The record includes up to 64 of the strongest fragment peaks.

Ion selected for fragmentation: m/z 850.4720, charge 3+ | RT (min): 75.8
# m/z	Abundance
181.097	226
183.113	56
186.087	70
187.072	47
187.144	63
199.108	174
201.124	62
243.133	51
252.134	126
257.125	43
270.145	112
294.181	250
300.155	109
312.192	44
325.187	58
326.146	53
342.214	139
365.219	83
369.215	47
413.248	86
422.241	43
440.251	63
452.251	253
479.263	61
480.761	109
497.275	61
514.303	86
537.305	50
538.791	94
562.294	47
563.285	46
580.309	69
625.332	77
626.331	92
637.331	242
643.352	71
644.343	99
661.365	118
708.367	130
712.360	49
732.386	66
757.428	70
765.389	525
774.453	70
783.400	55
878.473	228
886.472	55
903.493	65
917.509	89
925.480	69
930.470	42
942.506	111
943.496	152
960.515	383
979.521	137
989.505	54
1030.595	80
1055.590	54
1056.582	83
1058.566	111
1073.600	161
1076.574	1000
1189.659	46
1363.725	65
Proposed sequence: [Carbamyl]-LGKATFLEGIISSLPTLGAGQSAFK
Match confidence: low, 55%
Could also be: LGK[Carbamyl]ATFLEGIISSLPTLGAGQSAFK (very low, 35%)
The site of the modification is ambiguous.
Neutral mass: 2548.394 Da
Peak labels for the leading candidate: 181.097 = int(PT-H2O), 183.113 = y3++, 186.087 = int(GQ), 187.072 = int(EG), 199.108 = int(PT), 201.124 = int(IS), 243.133 = int(LE), 257.125 = int(AGQ), 294.181 = y2, 300.155 = int(LEG), 312.192 = int(LPT), 325.187 = b3-NH3, 342.214 = b3, 365.219 = y3, 369.215 = int(PTLG), 413.248 = b4, 440.251 = int(PTLGA), 452.251 = y4, 480.761 = b9++, 497.275 = b5-NH3, 514.303 = b5, 537.305 = b10++, 538.791 = y11++, 562.294 = y5-H2O, 563.285 = y5-NH3, 580.309 = y5, 637.331 = y6, 643.352 = b6-H2O, 644.343 = b6-NH3, 661.365 = b6, 708.367 = y7, 757.428 = b7-NH3, 765.389 = y8, 774.453 = b7, 878.473 = y9, 886.472 = b8-NH3, 903.493 = b8, 942.506 = b9-H2O, 943.496 = b9-NH3, 960.515 = b9, 979.521 = y10, 1055.590 = b10-H2O, 1056.582 = b10-NH3, 1058.566 = y11-H2O, 1073.600 = b10, 1076.574 = y11, 1189.659 = y12, 1363.725 = y14

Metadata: The proteins were cleaved with trypsin. Fragmentation method: HCD.